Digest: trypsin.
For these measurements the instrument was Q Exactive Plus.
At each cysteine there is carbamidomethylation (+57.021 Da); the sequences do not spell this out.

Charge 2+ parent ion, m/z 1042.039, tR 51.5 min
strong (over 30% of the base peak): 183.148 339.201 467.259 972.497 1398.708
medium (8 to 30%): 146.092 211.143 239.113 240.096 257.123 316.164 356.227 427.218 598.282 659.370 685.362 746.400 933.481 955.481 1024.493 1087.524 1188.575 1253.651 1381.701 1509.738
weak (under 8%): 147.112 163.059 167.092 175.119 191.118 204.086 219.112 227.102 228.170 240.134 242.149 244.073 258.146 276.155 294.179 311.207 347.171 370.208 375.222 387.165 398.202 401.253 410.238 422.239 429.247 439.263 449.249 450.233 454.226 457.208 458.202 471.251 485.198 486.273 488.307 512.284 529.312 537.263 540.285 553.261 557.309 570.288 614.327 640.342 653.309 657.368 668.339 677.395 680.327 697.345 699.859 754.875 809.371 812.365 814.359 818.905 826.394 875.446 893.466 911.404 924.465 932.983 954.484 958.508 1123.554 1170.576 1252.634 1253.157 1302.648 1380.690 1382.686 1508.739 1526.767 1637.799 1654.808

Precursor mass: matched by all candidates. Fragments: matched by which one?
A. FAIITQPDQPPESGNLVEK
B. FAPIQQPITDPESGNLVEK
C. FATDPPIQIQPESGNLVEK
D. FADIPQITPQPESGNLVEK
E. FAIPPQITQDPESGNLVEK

Result: B, FAPIQQPITDPESGNLVEK.

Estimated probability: 0.99
Matched peaks: 147.112: y1 | 276.155: y2 | 375.222: y3 | 488.307: y4 | 659.370: y6 | 746.400: y7 | 875.446: y8 | 972.497: y9 | 1087.524: y10 | 1188.575: y11 | 1398.708: y13 | 699.859: y13++ | 1526.767: y14 | 1654.808: y15 | 932.983: y17++ | 219.112: b2 | 316.164: b3 | 429.247: b4 | 557.309: b5 | 685.362: b6 | 258.146: y2-H2O | 954.484: y9-H2O | 955.481: y9-NH3 | 1170.576: y11-H2O | 1380.690: y13-H2O | 1508.739: y14-H2O | 1509.738: y14-NH3 | 754.875: y14-H2O++ | 1637.799: y15-NH3 | 818.905: y15-H2O++ | 924.465: y17-NH3++ | 540.285: b5-NH3 | 668.339: b6-NH3 | 191.118: a2 | 401.253: a4 | 529.312: a5 | 657.368: a6 | 183.148: internal-PI-CO | 211.143: internal-PI | 227.102: internal-PE | 242.149: internal-IQ | 257.123: internal-QQ | 339.201: internal-PIQ | 370.208: internal-IQQ | 410.238: internal-APIQ | 427.218: internal-PITD | 467.259: internal-PIQQ | 485.198: internal-PESGN | 598.282: internal-PESGNL | 653.309: internal-PITDPE | 677.395: internal-PIQQPI | 933.481: y17++ M+1